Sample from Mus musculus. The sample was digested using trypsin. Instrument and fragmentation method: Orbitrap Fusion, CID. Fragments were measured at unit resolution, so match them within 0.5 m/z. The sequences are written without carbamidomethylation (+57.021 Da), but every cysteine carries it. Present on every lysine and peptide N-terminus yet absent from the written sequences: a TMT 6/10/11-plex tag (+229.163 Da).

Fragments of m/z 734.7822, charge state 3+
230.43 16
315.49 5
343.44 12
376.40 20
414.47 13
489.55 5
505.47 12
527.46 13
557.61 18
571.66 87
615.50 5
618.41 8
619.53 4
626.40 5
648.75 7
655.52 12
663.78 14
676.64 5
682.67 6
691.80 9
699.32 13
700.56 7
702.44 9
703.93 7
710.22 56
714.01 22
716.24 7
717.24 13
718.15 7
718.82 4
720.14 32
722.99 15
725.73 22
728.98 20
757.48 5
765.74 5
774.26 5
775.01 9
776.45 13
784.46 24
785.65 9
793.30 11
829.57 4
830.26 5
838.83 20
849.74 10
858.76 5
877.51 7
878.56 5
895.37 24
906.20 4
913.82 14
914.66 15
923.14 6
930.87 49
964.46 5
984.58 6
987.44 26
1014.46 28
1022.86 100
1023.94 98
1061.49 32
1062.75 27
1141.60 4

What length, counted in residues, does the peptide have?
Peptide length = 14 residues.

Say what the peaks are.
376.40 → y1
505.47 → y2
618.41 → y3
776.45 → y5
877.51 → y6
964.46 → y7
1061.49 → y8
710.22 → y9++
838.83 → y11++
895.37 → y12++
930.87 → y13++
414.47 → b2
527.46 → b3
655.52 → b4
784.46 → b5
1141.60 → b6
571.66 → b6++
663.78 → b8++
714.01 → b9++
793.30 → b11++
849.74 → b12++
702.44 → y4-NH3
829.57 → y11-H2O++
728.98 → p-H2O+++
785.65 → b5 13C

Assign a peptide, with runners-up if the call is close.
LALQEKPSTGTLEK
Posterior probability: 0.99

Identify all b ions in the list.
b2, b3, b4, b5, b6, b8, b9, b11 and b12.

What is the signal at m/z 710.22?
m/z 710.22, ion y9++, the last 9 residues (KPSTGTLEK), charge 2+.

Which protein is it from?
Glypican-1 (Gpc1, Q9QZF2), residues 363 to 376.